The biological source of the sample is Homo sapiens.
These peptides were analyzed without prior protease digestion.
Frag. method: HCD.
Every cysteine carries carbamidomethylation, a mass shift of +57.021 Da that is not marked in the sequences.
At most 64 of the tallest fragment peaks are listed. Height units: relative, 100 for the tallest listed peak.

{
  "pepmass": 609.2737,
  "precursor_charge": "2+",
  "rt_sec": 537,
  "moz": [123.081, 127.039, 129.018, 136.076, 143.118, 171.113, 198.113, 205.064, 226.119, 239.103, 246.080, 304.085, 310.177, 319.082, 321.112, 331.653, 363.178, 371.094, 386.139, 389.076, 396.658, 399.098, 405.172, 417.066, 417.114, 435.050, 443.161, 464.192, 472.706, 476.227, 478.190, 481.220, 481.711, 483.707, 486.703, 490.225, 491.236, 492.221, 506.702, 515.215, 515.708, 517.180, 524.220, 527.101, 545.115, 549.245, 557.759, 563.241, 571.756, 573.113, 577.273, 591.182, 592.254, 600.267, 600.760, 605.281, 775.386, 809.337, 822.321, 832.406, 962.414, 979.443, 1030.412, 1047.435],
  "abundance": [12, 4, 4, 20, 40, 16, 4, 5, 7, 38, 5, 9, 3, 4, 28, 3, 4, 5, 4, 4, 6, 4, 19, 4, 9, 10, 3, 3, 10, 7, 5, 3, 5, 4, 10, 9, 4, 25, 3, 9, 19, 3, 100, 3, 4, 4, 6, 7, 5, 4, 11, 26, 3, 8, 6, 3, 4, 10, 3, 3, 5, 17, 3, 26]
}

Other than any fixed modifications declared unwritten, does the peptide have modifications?
Yes. Present: oxidation on M9.

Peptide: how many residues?
11 residues long.

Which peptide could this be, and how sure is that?
GLPQHQNGM[Oxidation]YG
Conf.: very strong, 99%
Runners-up: none

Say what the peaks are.
136.076 (imm(Y)), 143.118 (a(2)), 171.113 (b(2)), 205.064 (int(GM[Oxidation])), 226.119 (int(PQ)), 239.103 (y(2)), 363.178 (int(PQH)), 386.139 (y(3)), 443.161 (y(4)), 481.220 (b(9)-H2O++), 481.711 (b(9)-NH3++), 490.225 (b(9)++), 491.236 (int(PQHQ)), 492.221 (y(9)-CH4SO++), 515.708 (y(9)-NH3++), 524.220 (y(9)++), 563.241 (b(10)-NH3++), 571.756 (b(10)++), 577.273 (p-CH4SO++), 600.267 (p-H2O++), 600.760 (p-NH3++), 605.281 (int(PQHQN)), 775.386 (b(7)), 822.321 (y(7)), 832.406 (b(8)), 962.414 (b(9)-NH3), 979.443 (b(9)), 1030.412 (y(9)-NH3), 1047.435 (y(9))

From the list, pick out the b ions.
b2, b7, b8, b9 and b10.

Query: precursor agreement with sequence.
m/z calculated: 609.2720. Resulting error: +2.7 ppm.

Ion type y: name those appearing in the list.
y2, y3, y4, y7 and y9.

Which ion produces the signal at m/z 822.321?
m/z 822.321 is identified as y(7), representing the last 7 residues (HQNGMYG), charge 1+.